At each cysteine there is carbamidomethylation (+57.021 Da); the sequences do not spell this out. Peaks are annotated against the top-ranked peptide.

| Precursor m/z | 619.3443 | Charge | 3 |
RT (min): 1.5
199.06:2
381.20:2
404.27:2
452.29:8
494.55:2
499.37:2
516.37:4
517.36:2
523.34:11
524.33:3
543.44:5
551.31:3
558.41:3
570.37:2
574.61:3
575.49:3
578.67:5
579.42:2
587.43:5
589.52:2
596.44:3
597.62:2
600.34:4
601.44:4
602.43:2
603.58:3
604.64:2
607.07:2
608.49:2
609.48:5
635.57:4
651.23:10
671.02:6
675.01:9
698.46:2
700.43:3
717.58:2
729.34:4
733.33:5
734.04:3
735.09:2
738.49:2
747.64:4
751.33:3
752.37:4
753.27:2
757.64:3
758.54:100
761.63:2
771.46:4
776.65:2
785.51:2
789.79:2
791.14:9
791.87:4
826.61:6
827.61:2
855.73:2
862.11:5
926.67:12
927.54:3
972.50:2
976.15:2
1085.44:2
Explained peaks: 516.37 y(4)+, 587.43 y(5)+ +A, 700.43 y(6)+ +L, 771.46 y(7)+ +A, 972.50 b(9)+, 543.44 b(10)++ +I, 635.57 b(12)++ +AL, 671.02 b(13)++ +A, 791.14 b(15)++ +QL, 698.46 b(6)-H2O+, 517.36 y(4)+ M+1
Call: YNLPDLNAAIALAQLQK (highly likely)
Modifications: none
Formula: C84H138N22O25
Error: -5.0 ppm
Bond coverage: 6 of 16
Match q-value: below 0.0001
Neutral mass: 1855.011 Da
Stretches of unproven order: Y1-A9, Q14-L15, Q16-K17

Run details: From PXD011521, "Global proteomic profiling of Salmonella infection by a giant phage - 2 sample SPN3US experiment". Proteins were digested with trypsin. Analysis was carried out on LTQ Orbitrap Velos. Low-resolution MS/MS; allow 0.5 m/z on fragment masses.